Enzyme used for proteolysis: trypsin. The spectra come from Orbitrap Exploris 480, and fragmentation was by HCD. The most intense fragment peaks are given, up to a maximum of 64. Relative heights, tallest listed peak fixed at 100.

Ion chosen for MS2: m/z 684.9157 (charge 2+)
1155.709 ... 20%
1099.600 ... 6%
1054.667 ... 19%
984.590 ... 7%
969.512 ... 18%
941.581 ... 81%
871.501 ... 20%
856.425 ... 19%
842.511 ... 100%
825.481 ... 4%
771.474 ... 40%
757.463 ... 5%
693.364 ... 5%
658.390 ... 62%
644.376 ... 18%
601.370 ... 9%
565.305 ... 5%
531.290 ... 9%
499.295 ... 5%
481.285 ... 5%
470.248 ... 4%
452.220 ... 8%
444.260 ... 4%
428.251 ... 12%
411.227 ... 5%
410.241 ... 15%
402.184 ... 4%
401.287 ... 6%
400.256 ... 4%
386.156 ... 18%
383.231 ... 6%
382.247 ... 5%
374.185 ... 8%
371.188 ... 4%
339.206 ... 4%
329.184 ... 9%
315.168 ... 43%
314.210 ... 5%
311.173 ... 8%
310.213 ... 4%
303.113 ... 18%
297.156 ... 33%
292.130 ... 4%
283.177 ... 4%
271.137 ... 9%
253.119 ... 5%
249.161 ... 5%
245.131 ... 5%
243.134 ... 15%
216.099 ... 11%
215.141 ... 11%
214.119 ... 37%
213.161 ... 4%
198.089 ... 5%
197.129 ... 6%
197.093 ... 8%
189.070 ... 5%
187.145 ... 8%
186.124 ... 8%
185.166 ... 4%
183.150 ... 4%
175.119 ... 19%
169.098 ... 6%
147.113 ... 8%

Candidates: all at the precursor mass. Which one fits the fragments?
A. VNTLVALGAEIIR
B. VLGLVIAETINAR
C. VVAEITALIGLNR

A = VNTLVALGAEIIR.

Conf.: high, 99%
Ions assigned:
mz,ion
842.511,y8
941.581,y9
658.390,y6
315.168,b3
771.474,y7
214.119,b2
297.156,b3-H2O
1155.709,y11
175.119,y1
1054.667,y10
243.134,int. EI
410.241,b4-H2O
428.251,b4
216.099,int. NT
215.141,int. TL
601.370,y5
329.184,int. NTL
186.124,a2
187.145,int. TL-CO
197.093,b2-NH3
311.173,int. NTL-H2O
401.287,y3
197.129,int. TL-H2O
411.227,b4-NH3
314.210,int. TLV
198.089,int. NT-H2O
400.256,a4
213.161,int. LV
185.166,int. LV-CO
825.481,y8-NH3